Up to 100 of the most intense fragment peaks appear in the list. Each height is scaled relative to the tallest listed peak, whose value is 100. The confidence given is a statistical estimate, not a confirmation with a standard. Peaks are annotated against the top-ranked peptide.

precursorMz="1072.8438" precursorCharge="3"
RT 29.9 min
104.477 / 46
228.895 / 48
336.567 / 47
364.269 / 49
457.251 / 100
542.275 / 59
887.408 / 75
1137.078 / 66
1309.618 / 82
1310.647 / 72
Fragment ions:
- 457.251: y4
- 887.408: y8
- 542.275: y10²⁺
- 1309.618: y12
Interpretation: EDAPVVSEIAEPAEAVANDPEPVEETAPQGR
How sure: 60%
Measured neutral mass: 3215.510 Da

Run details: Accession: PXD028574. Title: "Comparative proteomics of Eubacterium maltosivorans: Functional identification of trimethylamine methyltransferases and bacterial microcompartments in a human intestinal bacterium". The sample under study is from Eubacterium maltosivorans. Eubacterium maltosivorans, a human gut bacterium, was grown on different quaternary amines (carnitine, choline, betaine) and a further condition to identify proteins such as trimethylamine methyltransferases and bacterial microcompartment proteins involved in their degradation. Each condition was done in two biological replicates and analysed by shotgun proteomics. Sample conditions: material: cells; medium: basal medium with 2.5 g/L peptone and 2.5 g/L yeast extract; time: late exponential phase. The peptides result from digestion with trypsin. Mass spectrometer: Orbitrap Exploris 480. Fragmentation method: HCD.